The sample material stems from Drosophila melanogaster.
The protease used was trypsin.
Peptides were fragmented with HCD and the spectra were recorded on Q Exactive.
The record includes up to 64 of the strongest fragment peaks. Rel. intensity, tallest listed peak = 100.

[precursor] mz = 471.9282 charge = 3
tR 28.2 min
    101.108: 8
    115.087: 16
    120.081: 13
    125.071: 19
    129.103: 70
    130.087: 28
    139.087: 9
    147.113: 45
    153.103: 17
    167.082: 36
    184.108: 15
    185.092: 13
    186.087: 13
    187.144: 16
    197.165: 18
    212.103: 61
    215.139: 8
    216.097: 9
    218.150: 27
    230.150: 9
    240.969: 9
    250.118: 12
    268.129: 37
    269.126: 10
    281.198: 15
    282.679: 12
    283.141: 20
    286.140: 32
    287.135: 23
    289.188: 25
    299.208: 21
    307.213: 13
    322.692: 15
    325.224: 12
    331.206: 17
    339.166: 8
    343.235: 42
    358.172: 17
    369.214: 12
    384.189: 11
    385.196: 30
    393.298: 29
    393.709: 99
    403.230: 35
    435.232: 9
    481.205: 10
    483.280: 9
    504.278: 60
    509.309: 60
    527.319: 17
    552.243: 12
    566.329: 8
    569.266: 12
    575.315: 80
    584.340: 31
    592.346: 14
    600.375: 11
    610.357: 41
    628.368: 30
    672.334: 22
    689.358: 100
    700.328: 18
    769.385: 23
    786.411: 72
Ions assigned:
101.108: a1
129.103: y1-H2O
130.087: y1-NH3
147.113: y1
167.082: internal PS-H2O
184.108: internal PN-CO
185.092: internal PS
186.087: internal NA
187.144: internal TL-CO
212.103: internal PN
215.139: internal TL
216.097: internal TN
218.150: y2
230.150: b2
268.129: internal PST-H2O
269.126: internal NAT-H2O
283.141: internal PNA
286.140: internal PST
287.135: internal NAT
289.188: y3
325.224: b3-H2O
343.235: b3
358.172: internal ATNA
384.189: internal TPNA
385.196: y8-NH3²⁺
393.709: y8²⁺
403.230: y4
435.232: y9-H2O²⁺
504.278: y5
509.309: b5-H2O
527.319: b5
569.266: internal PNATNA
575.315: y6
600.375: a6
610.357: b6-H2O
628.368: b6
672.334: y7-NH3
689.358: y7
769.385: y8-NH3
786.411: y8
What it could be: {"KTLPSTPNATNAAK": 0.99}
PTMs: none | Theoretical neutral mass: 1412.7623 Da | Error: +0.3 ppm | Bond coverage: 11 of 13 | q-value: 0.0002 | Organism: Drosophila melanogaster | Measured neutral mass: 1412.763 Da | Peptide ends: one end was not made by the enzyme